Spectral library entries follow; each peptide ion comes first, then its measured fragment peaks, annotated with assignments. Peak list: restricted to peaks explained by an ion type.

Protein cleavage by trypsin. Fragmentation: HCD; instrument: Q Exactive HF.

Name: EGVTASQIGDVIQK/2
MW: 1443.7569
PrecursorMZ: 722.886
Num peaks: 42
101.0712 4 imm. Q
129.1021 6 y1-18
130.0863 5 y1-17
145.0971 7 int. TA-28
147.1125 14 y1
169.0609 10 b2-18
173.0921 14 int. TA
173.1284 3 int. VT-28
187.0713 45 b2
201.1225 11 int. VT
216.0973 5 int. SQ
242.1493 5 int. QI
257.1605 11 y2-18
258.1440 31 a3
268.1293 6 b3-18
272.1245 4 int. GDV
275.1717 27 y2
286.1405 24 b3
311.1709 4 int. SQI-18
329.1802 10 int. SQI
369.1768 43 b4-18
385.2090 3 int. IGDV
387.1875 12 b4
388.2546 22 y3
430.2256 3 a5
440.2126 25 b5-18
458.2227 12 b5
487.3235 20 y4
527.2469 13 b6-18
580.3176 3 y11^2
602.3496 12 y5
655.3038 4 b7-18
659.3710 75 y6
768.3858 11 b8-18
772.4590 57 y7
786.3915 5 b8
882.5038 4 y8-18
883.4901 15 y8-17
900.5125 21 y8
987.5457 100 y9
1058.5795 40 y10
1159.6298 51 y11
Confidence in the match: 0.99

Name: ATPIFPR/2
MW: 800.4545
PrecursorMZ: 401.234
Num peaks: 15
120.0811 6 imm. F
145.0969 32 a2
173.0922 23 b2
175.1192 15 y1
183.1493 67 int. PI-28
211.1440 25 int. PI
255.1443 11 y2-17
272.1705 15 y2
315.1919 96 y5^2
358.2133 2 int. PIF
365.7177 2 y6^2
392.7222 2 prec-17^2
419.2397 100 y3
532.3240 56 y4
629.3765 86 y5
Confidence in the match: 0.99

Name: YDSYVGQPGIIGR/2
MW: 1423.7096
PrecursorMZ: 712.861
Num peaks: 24
136.0758 31 imm. Y
175.1186 8 y1
232.1416 16 y2
235.1444 3 int. YV-28
251.1018 20 a2
263.1393 4 int. YV
268.1656 4 int. PGI
279.0972 30 b2
332.1602 3 int. SYV-18
345.2250 14 y3
348.1178 22 b3-18
350.1707 5 int. SYV
366.1313 34 b3
501.1987 13 a4
511.1814 15 b4-18
529.1877 4 b4
600.2653 4 a5
612.3835 98 y6
628.2639 4 b5
740.4440 13 y7
797.4636 100 y8
896.5352 41 y9
1059.5861 9 y10
1146.6249 15 y11
Confidence in the match: 0.99

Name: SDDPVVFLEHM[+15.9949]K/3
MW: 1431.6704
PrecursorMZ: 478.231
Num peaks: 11
120.0811 82 imm. F
175.0710 63 a2
203.0656 100 b2
294.1476 40 y2
312.1541 25 int. DPV
318.0937 27 b3
558.2979 22 y9^2
673.3349 21 y5
820.4055 38 y6
855.4791 22 y7-64
919.4724 30 y7
Confidence in the match: 0.99

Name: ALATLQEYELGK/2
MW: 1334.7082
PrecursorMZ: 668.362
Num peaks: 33
101.0713 5 imm. Q
129.1023 15 y1-18
136.0757 6 imm. Y
147.1129 9 y1
157.1337 100 a2
173.0920 12 int. AT
185.1284 90 b2
187.1437 10 int. TL-28
204.1341 23 y2
215.1390 10 int. TL
242.1503 5 int. LQ
256.1658 27 b3
268.1649 14 int. LAT-18
286.1750 3 int. LAT
317.2177 18 y3
339.2017 23 b4-18
343.1955 3 int. TLQ
357.2140 19 b4
446.2615 10 y4
452.2849 12 b5-18
490.2586 3 y8^2
550.2151 3 int. QEYE
567.2949 12 y10-18^2
609.3267 16 y5
659.3520 5 prec-18^2
738.3651 25 y6
849.3983 16 y7-17
866.4236 46 y7
979.5103 38 y8
1080.5558 34 y9
1133.5763 4 y10-18
1134.5869 5 y10-18 13C
1151.5955 40 y10
Confidence in the match: 0.99